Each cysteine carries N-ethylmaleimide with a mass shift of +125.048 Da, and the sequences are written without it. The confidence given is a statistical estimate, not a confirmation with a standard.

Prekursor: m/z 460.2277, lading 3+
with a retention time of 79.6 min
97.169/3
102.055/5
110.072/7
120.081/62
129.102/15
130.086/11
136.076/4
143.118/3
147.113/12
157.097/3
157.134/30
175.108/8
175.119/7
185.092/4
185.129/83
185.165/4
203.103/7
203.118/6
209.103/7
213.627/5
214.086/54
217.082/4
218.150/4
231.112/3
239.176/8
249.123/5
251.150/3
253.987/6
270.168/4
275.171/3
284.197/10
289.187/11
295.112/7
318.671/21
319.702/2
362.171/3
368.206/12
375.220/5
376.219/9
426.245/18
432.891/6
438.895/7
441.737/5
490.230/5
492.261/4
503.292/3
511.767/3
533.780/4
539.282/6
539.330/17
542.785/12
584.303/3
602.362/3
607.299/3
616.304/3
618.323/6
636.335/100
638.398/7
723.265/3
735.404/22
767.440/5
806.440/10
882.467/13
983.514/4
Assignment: FM[Oxidation]TTDEVIHAAK
Confidence: firm, 99%
Next best: none close
Mods: oxidation on M2; Theoretical neutral mass: 1377.6599 Da; Intensity explained: 36%; Bond coverage: 11 of 11; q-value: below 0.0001; Precursor neutral mass: 1377.661 Da; Order not fixed by the main ion series: none
Assignments:
97.169/3 n/a
102.055/5 immonium E
110.072/7 immonium H
120.081/62 immonium F
129.102/15 y1-H2O
130.086/11 y1-NH3
136.076/4 n/a
143.118/3 n/a
147.113/12 y1
157.097/3 n/a
157.134/30 n/a
175.108/8 n/a
175.119/7 n/a
185.092/4 n/a
185.129/83 n/a
185.165/4 n/a
203.103/7 n/a
203.118/6 n/a
209.103/7 n/a
213.627/5 y4 2+
214.086/54 n/a
217.082/4 n/a
218.150/4 y2
231.112/3 b2-CH4SO
239.176/8 n/a
249.123/5 n/a
251.150/3 n/a
253.987/6 n/a
270.168/4 y5 2+
275.171/3 n/a
284.197/10 n/a
289.187/11 y3
295.112/7 b2
318.671/21 n/a
319.702/2 y6 2+
362.171/3 n/a
368.206/12 n/a
375.220/5 y7-H2O 2+
376.219/9 n/a
426.245/18 y4
432.891/6 n/a
438.895/7 precursor-CH4SO 3+
441.737/5 y8 2+
490.230/5 n/a
492.261/4 y9 2+
503.292/3 n/a
511.767/3 n/a
533.780/4 y10-H2O 2+
539.282/6 n/a
539.330/17 y5
542.785/12 y10 2+
584.303/3 y11-CH4SO 2+
602.362/3 n/a
607.299/3 y11-H2O 2+
616.304/3 y11 2+
618.323/6 n/a
636.335/100 n/a
638.398/7 y6
723.265/3 b6-H2O
735.404/22 n/a
767.440/5 y7
806.440/10 n/a
882.467/13 y8
983.514/4 y9
Further peaks fit a co-eluting peptide: LAVPYTQK [z=2] - 185.129 [b2] | 275.171 [y2] | 284.197 [b3] | 376.219 [y3] | 539.282 [y4] | 636.335 [y5] | 735.404 [y6] | 806.440 [y7]

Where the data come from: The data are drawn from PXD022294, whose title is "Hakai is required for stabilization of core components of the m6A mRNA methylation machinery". The sample derives from Drosophila melanogaster. Experimental condition: strain: S2R+; material: cells; genotype: control knockdown (lacZ dsRNA). Proteins were proteolysed with trypsin. Instrument: Q Exactive Plus, HCD.